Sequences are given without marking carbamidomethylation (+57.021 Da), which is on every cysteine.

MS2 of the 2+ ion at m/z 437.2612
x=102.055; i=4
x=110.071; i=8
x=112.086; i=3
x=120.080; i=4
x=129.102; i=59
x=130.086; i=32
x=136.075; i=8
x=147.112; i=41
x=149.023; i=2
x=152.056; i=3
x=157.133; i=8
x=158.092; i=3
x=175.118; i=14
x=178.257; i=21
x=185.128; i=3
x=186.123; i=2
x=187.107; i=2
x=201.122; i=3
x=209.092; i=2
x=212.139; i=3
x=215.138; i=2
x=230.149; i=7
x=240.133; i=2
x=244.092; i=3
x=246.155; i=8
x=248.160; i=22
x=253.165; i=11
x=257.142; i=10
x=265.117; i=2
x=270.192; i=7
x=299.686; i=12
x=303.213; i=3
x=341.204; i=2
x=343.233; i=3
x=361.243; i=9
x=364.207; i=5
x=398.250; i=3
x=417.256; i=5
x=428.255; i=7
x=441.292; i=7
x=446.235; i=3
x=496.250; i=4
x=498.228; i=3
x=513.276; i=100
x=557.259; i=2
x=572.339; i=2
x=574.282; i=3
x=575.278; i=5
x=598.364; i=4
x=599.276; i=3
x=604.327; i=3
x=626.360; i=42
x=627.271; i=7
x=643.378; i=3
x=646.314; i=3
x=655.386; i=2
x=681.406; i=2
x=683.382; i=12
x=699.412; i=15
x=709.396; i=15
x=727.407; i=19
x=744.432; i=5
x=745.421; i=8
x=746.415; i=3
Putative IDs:
1. LRQDLTK | firm
Molecular formula: C37H68N12O12; Theoretical neutral mass: 872.5080 Da; Backbone bonds with an ion: 5 of 6
Peaks accounted for:
x=102.055; i=4; label=?
x=110.071; i=8; label=?
x=112.086; i=3; label=immonium R-NH3
x=120.080; i=4; label=?
x=129.102; i=59; label=y1-H2O
x=130.086; i=32; label=y1-NH3
x=136.075; i=8; label=?
x=147.112; i=41; label=y1
x=149.023; i=2; label=?
x=152.056; i=3; label=?
x=157.133; i=8; label=?
x=158.092; i=3; label=?
x=175.118; i=14; label=?
x=178.257; i=21; label=?
x=185.128; i=3; label=?
x=186.123; i=2; label=?
x=187.107; i=2; label=?
x=201.122; i=3; label=?
x=209.092; i=2; label=?
x=212.139; i=3; label=?
x=215.138; i=2; label=internal-LT
x=230.149; i=7; label=y2-H2O
x=240.133; i=2; label=?
x=244.092; i=3; label=internal-QD
x=246.155; i=8; label=?
x=248.160; i=22; label=y2
x=253.165; i=11; label=b2-NH3
x=257.142; i=10; label=b4 2+
x=265.117; i=2; label=?
x=270.192; i=7; label=b2
x=299.686; i=12; label=?
x=303.213; i=3; label=?
x=341.204; i=2; label=?
x=343.233; i=3; label=y3-H2O
x=361.243; i=9; label=y3
x=364.207; i=5; label=b6 2+
x=398.250; i=3; label=b3
x=417.256; i=5; label=?
x=428.255; i=7; label=parent-H2O 2+
x=441.292; i=7; label=?
x=446.235; i=3; label=?
x=496.250; i=4; label=b4-NH3
x=498.228; i=3; label=?
x=513.276; i=100; label=b4
x=557.259; i=2; label=?
x=572.339; i=2; label=?
x=574.282; i=3; label=?
x=575.278; i=5; label=?
x=598.364; i=4; label=a5
x=599.276; i=3; label=?
x=604.327; i=3; label=y5
x=626.360; i=42; label=b5
x=627.271; i=7; label=?
x=643.378; i=3; label=?
x=646.314; i=3; label=?
x=655.386; i=2; label=?
x=681.406; i=2; label=?
x=683.382; i=12; label=?
x=699.412; i=15; label=a6
x=709.396; i=15; label=b6-H2O
x=727.407; i=19; label=b6
x=744.432; i=5; label=?
x=745.421; i=8; label=?
x=746.415; i=3; label=?

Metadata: The protease used was trypsin. Spectra were acquired by HCD fragmentation; the instrument was Orbitrap Fusion Lumos.